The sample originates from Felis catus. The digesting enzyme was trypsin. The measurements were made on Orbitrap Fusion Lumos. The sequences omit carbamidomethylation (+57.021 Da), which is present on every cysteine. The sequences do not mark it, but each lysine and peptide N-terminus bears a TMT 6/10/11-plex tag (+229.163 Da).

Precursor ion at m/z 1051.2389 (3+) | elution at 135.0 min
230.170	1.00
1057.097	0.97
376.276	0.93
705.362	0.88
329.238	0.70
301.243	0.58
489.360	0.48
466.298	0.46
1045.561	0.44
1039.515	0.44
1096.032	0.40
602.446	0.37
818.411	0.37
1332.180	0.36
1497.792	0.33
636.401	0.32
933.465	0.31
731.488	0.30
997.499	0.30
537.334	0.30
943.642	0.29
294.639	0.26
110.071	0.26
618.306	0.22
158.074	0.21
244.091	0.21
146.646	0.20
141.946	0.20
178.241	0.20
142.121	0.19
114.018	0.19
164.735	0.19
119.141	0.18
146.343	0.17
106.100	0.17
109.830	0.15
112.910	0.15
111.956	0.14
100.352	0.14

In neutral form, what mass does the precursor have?
Neutral mass: 3150.695 Da; formula: (m/z − 1.00728) × 3.

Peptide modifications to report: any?
None.

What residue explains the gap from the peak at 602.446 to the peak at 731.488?
The spacing comes out at 129.042. That corresponds to glutamate (E), residue mass 129.043.

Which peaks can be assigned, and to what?
376.28 y1 | 489.36 y2 | 602.45 y3 | 731.49 y4 | 943.64 y6 | 1057.10 y16^2 | 329.24 b1 | 466.30 b2 | 537.33 b3 | 636.40 b4 | 1039.52 b7 | 705.36 b10^2 | 818.41 b12^2 | 933.47 b14^2 | 997.50 b15^2 | 1332.18 b21^2 | 1096.03 b17-H2O^2 | 301.24 a1 | 1045.56 parent-NH3^3 | 110.07 immonium H | 230.17 intact tag

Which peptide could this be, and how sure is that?
VHAVQCDVRDPEMVQNTVLELIK (prob. 99%)